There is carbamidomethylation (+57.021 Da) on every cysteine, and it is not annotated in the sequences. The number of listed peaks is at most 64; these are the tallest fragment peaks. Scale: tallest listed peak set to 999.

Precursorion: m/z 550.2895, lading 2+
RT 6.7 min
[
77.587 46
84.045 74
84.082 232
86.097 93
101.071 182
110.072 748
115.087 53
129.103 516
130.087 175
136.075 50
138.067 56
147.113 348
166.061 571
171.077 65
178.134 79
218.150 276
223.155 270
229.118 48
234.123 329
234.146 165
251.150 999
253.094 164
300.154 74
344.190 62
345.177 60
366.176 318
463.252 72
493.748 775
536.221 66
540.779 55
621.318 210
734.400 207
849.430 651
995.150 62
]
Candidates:
1. LHDLASTQSK	99%
Modified residues: none | Chemical formula: C46H78N14O17 | Theoretical neutral mass: 1098.5669 Da | Error: -2.3 ppm | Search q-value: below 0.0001 | Organism: Myxococcus xanthus
Peak annotations:
- y1+, 147.113
- y2+, 234.146
- y4+, 463.252
- y6+, 621.318
- y7+, 734.400
- y8+, 849.430
- y9++, 493.748
- b2+, 251.150
- b3+, 366.176
- y1-H2O+, 129.103
- y1-NH3+, 130.087
- y3-H2O+, 344.190
- y3-NH3+, 345.177
- a2+, 223.155
- int DL, 229.118
- int HD, 253.094
- int DLA, 300.154
- immonium Q-NH3, 84.045
- immonium K-NH3, 84.082
- immonium L/I, 86.097
- immonium Q, 101.071
- immonium H, 110.072

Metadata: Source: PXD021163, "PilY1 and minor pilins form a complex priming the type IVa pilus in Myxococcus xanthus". Species: Myxococcus xanthus DK 1622. Cells lysed in 2% SLS at 95 °C, reduced (TCEP), alkylated (iodoacetamide), acetone precipitated, trypsin digested, C18 desalted; nanoLC C18 120 min gradient on Q Exactive Plus, data-dependent MS/MS, label-free quantification (iBAQ). Sample details: strain: DK1622 derivative. Proteolytic enzyme: trypsin.